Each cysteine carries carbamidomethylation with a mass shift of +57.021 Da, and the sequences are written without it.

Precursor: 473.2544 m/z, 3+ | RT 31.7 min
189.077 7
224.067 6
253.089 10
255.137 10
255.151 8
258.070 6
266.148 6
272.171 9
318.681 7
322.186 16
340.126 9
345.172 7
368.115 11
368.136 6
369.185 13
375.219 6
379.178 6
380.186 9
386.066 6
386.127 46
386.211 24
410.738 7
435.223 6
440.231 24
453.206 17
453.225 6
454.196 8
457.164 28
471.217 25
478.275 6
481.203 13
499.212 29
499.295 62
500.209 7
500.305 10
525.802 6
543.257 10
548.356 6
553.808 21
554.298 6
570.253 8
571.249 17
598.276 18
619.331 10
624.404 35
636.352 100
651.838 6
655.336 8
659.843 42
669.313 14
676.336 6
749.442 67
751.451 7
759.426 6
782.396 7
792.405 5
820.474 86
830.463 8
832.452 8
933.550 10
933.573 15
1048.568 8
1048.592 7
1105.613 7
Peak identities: y2 272.17, y3 386.21, y4 499.30, y5 636.35, y5(2+) 318.68, y6 749.44, y6(2+) 375.22, y7 820.47, y7(2+) 410.74, y8 933.57, y9 1048.59, y10 1105.61, y13(2+) 659.84, y13(3+) 440.23, b7 598.28, b8 669.31, b9 782.40, y3-NH3 369.19, y5-NH3 619.33, ALH internal 322.19, LHIN internal 478.28
Peptide: VGSS[Dehydrated]GDIALHINPR
Reliability: weak, 40%
Runners-up: VGS[Dehydrated]SGDIALHINPR (weak, 40%); VGSSGD[Dehydrated]IALHINPR (very weak, 5%)
Protein: Galectin-4 (LGALS4, P56470)
Protein positions: 227-240
Organism: Homo sapiens
Measured neutral mass: 1416.741 Da

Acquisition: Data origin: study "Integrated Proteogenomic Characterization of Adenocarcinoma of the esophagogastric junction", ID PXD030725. The sample was prepared from Homo sapiens. Sample conditions: material: esophagogastric junction tissue. Protein cleavage by trypsin. Recorded on autoflex.